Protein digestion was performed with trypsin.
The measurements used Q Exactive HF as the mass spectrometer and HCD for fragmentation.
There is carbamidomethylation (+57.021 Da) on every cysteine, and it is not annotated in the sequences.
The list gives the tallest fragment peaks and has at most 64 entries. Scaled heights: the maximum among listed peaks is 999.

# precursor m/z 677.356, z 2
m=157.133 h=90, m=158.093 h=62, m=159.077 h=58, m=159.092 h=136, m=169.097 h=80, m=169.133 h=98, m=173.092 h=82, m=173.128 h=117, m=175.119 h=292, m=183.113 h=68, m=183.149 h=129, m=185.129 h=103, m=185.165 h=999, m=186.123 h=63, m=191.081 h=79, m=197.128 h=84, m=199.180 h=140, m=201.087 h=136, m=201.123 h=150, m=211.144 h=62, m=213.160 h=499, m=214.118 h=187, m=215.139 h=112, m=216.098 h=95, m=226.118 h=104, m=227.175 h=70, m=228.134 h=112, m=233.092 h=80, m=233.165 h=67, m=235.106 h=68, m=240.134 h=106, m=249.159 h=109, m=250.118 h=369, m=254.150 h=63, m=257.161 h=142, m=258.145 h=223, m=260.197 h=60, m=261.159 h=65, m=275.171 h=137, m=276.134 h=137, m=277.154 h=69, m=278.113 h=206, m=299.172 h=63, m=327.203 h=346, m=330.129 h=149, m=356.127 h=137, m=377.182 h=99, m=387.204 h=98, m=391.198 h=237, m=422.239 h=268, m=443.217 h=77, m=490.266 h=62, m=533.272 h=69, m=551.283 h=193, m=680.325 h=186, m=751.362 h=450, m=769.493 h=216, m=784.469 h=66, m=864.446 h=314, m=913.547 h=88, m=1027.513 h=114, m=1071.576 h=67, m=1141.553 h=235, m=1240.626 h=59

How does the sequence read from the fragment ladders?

The precursor's neutral mass is 1352.697 Da, given m/z 677.356 and charge 2+.

y ladder as read from the C-terminus, with water plus a proton (19.018) as the base:
y2 275.171: +256.153 = tentatively K + Q, order unknown
y3 422.239: +147.068 = F
y4 551.283: +129.044 = E
y5 680.325: +129.042 = E
y6 751.362: +71.037 = A
y7 864.446: +113.084 = L/I
y8 1027.513: +163.067 = Y
y9 1141.553: +114.040 = N
y10 1240.626: +99.073 = V
From the last y ion up to MH+: 113.08 = L/I

Stepping through the b ions from the N-terminus, beginning from a proton (1.007):
b2 213.160: +212.153 = tentatively L/I + V, order unknown
b3 327.203: +114.043 = N
b4 490.266: +163.063 = Y

These steps get as far as LVNYLAEEF<256.153>, leaving the gaps open. I and L are not distinguished.

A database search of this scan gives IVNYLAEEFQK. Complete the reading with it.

256.153: QK, 256.154 by calculation
Calculated mass 1352.698 Da; observed 1352.697 Da.

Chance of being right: 99%
Peak identities:
185.165 → a2
213.160 → b2
751.362 → y6
250.118 → internal-NY-28
327.203 → b3
864.446 → y7
422.239 → y3
391.198 → internal-NYL
1141.553 → y9
258.145 → y2-17
278.113 → internal-NY
551.283 → y4
214.118 → internal-VN
680.325 → y5
330.129 → internal-AEE
257.161 → y2-18
276.134 → internal-FQ
275.171 → y2
201.087 → internal-AE
1027.513 → y8
249.159 → internal-YL-28
185.129 → internal-LA
377.182 → internal-VNY
157.133 → internal-LA-28
173.092 → internal-AE-28
277.154 → internal-YL
533.272 → y4-18
186.123 → internal-VN-28
490.266 → b4
1240.626 → y10